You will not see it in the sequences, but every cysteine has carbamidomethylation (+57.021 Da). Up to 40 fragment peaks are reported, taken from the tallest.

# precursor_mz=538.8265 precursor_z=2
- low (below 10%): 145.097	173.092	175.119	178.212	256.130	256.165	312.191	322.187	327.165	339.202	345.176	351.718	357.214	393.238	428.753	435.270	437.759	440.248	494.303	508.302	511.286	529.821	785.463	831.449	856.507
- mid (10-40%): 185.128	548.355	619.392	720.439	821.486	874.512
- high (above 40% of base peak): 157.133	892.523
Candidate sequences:
1. AIATTALIFR (99%)
Precursor error: -0.5 ppm
Share of listed intensity explained: 95%
Backbone bonds with an ion: 8 of 9
Residues the ladder does not order: A1-I2
Matched peaks:
145.097  int(AT-CO)
157.133  a2
173.092  int(AT)
175.119  y1
185.128  b2
256.165  b3
322.187  y2
339.202  b4-H2O
345.176  int(ATTA)
351.718  y6-H2O++
357.214  b4
435.270  y3
437.759  y8-H2O++
440.248  b5-H2O
494.303  y9-H2O++
511.286  b6-H2O
529.821  parent-H2O++
548.355  y4
619.392  y5
720.439  y6
821.486  y7
874.512  y8-H2O
892.523  y8

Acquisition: The sample: run type: standard; material: synthetic tryptic peptide pool. For these measurements the instrument was Orbitrap Fusion ETD and fragmentation was done by HCD. Source: synthetic peptides.